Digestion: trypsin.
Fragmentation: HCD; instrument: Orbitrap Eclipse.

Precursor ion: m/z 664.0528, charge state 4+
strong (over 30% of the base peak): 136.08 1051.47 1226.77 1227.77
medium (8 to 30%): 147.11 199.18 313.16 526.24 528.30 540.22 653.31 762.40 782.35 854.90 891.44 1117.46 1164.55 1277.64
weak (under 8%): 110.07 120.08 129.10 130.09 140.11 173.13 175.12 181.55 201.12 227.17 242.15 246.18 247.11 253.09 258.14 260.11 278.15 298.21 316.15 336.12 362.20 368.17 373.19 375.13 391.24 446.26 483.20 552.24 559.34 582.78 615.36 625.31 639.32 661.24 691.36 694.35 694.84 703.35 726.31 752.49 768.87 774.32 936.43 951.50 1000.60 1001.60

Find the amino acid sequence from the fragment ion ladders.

Precursor: m/z 664.0528; charge: 4+; neutral mass: 2652.182 Da.

y series read C-terminus first; origin at water plus a proton (19.018):
y1 147.11: +128.09 = K
y2 278.15: +131.04 = M
y3 391.24: +113.09 = L/I
y4 528.30: +137.06 = H
y5 691.36: +163.06 = Y
y6 762.40: +71.04 = A
y7 891.44: +129.04 = E
y8 1051.47: +160.03 = C(+57.02)
y9 1164.55: +113.08 = L/I
y10 1277.64: +113.09 = L/I
Delta (MH+ - last y): 1375.55 = a gap, not read here

Stepping through the b ions from the N-terminus, beginning from a proton (1.007):
b ion 368.17: +367.16 = a gap, not read here
b ion 483.20: +115.03 = possibly D
b ion 540.22: +57.02 = G
b ion 653.31: +113.09 = L/I
b ion 782.35: +129.04 = E
b ion 1117.46: +335.11 = a gap, not read here

Joining the ladders at b 1117.46 and y 1277.64: 259.10 = a mass that would fit C(+57.02) + V, or M + Q

From these steps alone: <gap 367.16><gap 115.03>GLE<gap 335.11><gap 259.10>LLC[+57.0215]EAYHLMK. Mass does not tell L from I, so L stands for either.

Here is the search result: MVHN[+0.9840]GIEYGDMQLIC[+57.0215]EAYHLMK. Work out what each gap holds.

MVH accounts for the 367.16 gap (calc. 367.168).
N[+0.9840] accounts for the 115.03 gap (calc. 115.027).
YGD accounts for the 335.11 gap (calc. 335.112).
MQ accounts for the 259.10 gap (calc. 259.099).
The peptide's calculated mass is 2652.184 Da.

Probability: 0.98
Peak assignments: 147.11 -> y1 +K, 278.15 -> y2 +M, 391.24 -> y3 +L, 528.30 -> y4 +H, 691.36 -> y5 +Y, 762.40 -> y6 +A, 891.44 -> y7 +E, 1051.47 -> y8 +C[+57.0215], 526.24 -> y8++, 1164.55 -> y9 +I, 582.78 -> y9++, 1277.64 -> y10 +L, 639.32 -> y10++, 703.35 -> y11++ +Q, 768.87 -> y12++ +M, 854.90 -> y14++ +GD, 936.43 -> y15++ +Y, 368.17 -> b3 +MVH, 483.20 -> b4 +N[+0.9840], 540.22 -> b5 +G, 653.31 -> b6 +I, 782.35 -> b7 +E, 1117.46 -> b10 +YGD, 129.10 -> y1-H2O, 130.09 -> y1-NH3, 373.19 -> y6-NH3++, 694.35 -> y11-H2O++, 694.84 -> y11-NH3++, 625.31 -> a6, 199.18 -> int LI-CO, 227.17 -> int LI, 242.15 -> int QL, 253.09 -> int HN[+0.9840], 260.11 -> int MQ, 336.12 -> int YGD, 375.13 -> int DMQ, 110.07 -> immonium H, 136.08 -> immonium Y